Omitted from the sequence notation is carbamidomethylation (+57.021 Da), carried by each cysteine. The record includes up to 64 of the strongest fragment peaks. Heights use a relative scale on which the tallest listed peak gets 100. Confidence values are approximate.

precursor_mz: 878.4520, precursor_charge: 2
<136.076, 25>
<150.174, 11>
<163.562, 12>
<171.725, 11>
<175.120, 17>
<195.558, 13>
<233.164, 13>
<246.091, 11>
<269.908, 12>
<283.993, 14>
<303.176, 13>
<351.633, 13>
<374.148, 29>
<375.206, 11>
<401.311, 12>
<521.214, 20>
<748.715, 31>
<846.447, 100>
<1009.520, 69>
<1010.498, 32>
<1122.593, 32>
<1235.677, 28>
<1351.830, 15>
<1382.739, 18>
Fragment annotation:
ion	m/z
y1	175.120
y2	303.176
y7	846.447
y8	1009.520
y9	1122.593
y10	1235.677
y11	1382.739
b2	246.091
b3	374.148
b4	521.214
immonium Y	136.076
Top candidate: NMQFLLYPGFLEQR
Reliability: 99%
Modified residues: none | Theoretical neutral mass: 1754.8814 Da | Error: +4.6 ppm | Protein: Uncharacterized protein (TGRH88_048550, A0A7J6JWH0) | Taxon: Toxoplasma gondii

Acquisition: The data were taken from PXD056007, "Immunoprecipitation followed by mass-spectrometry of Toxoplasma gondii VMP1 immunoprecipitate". Material from Toxoplasma gondii RH was analysed. The sample: strain: RH TIR1; material: tachyzoites grown in human foreskin fibroblasts; genotype: VMP1 auxin-inducible degron, HA-tagged; treatment: no auxin (IAA); time: 48 h post-infection; extract: anti-HA immunoprecipitate. The enzyme used for digestion was trypsin. Instrument: Q Exactive HF; fragmentation: HCD.